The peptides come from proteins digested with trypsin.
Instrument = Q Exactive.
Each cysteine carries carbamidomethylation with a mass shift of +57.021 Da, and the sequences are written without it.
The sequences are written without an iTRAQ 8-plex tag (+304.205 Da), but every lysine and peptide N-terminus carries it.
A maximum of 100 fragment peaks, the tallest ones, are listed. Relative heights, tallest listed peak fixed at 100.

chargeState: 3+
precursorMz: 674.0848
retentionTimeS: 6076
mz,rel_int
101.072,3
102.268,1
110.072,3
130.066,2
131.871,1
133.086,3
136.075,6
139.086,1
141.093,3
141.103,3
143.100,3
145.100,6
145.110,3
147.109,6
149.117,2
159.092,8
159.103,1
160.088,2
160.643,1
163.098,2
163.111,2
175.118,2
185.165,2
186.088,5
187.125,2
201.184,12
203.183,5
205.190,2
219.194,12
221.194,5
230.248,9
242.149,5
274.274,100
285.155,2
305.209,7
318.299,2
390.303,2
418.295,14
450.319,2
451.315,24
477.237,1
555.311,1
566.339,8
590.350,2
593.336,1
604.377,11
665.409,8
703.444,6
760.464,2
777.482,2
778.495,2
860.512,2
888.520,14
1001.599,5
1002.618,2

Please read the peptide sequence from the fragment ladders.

Charge 3+ and m/z 674.0848 put the neutral mass of the precursor at 2019.233 Da.

y fragments, read from the C-terminus, starting with one water and one proton (19.018):
y1 451.315: +432.297 = K(+304.21)
y2 566.339: +115.024 = D
y3 665.409: +99.070 = V
y4 778.495: +113.086 = L/I
Spacing between the final y ion and MH+: 1241.74 = an open gap

Stepping through the b ions from the N-terminus, beginning from a proton (1.007):
b1 418.295: +417.288 = L/I with the terminal +304.21
b2 604.377: +186.082 = W
b3 703.444: +99.067 = V
b4 760.464: +57.020 = G
b5 888.520: +128.056 = Q
b6 1001.599: +113.079 = L/I

Given the precursor mass, the b ion at 1001.599 and the y ion at 778.495 break bonds that are 241.15 apart: a gap that could be L/I + Q

The steps fix LWVGQL[gap 241.15]LVDK, where a mass stands for residues that they leave open. L = Leu or Ile.

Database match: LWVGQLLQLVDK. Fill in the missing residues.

LQ weighs 241.143, for the gap of 241.15.
Peptide mass: 2019.234 Da (calculated).

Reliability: very high, 99%
Identified fragments: 451.315 y1, 566.339 y2, 665.409 y3, 778.495 y4, 418.295 b1, 604.377 b2, 703.444 b3, 760.464 b4, 888.520 b5, 1001.599 b6, 1002.618 y6-NH3, 390.303 a1, 285.155 int. VGQ, 101.072 Imm-Q, 159.092 Imm-W, 305.209 tag ion